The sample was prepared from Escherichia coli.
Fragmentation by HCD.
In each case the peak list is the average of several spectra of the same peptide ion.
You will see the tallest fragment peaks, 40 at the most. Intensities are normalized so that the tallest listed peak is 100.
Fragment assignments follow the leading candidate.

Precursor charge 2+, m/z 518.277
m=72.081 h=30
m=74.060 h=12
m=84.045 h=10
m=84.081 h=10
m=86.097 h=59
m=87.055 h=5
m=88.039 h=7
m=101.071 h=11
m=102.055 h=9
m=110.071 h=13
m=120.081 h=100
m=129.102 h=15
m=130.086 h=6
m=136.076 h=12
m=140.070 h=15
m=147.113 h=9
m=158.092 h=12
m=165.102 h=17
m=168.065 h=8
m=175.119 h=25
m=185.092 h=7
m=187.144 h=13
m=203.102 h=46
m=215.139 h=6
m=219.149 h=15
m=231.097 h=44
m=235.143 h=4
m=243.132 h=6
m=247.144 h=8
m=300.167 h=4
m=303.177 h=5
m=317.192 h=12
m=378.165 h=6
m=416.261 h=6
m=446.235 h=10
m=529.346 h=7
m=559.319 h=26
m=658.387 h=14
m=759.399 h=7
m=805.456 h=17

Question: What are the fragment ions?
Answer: [(175.119, "y1 +R"), (317.192, "y3 +AA"), (446.235, "y4 +E"), (559.319, "y5 +L"), (658.387, "y6 +V"), (805.456, "y7 +F"), (231.097, "b2 +TE"), (378.165, "b3 +F"), (158.092, "y1-NH3"), (300.167, "y3-NH3"), (74.060, "a1"), (203.102, "a2"), (215.139, "int LE-CO"), (219.149, "int FV-CO"), (243.132, "int LE"), (247.144, "int FV"), (72.081, "V immonium"), (84.045, "E-H2O immonium"), (86.097, "L/I immonium"), (102.055, "E immonium"), (120.081, "F immonium")]

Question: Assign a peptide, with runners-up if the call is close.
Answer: TEFVLEAAR (99%)

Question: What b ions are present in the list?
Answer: b2 and b3.

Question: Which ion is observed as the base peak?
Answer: For m/z 120.081, the assignment is F immonium: the immonium ion of phenylalanine.

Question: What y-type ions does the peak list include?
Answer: y1, y3, y4, y5, y6 and y7.

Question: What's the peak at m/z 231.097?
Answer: The ion b2 gives the peak at m/z 231.097; it corresponds to the first 2 residues (TE), charge 1+.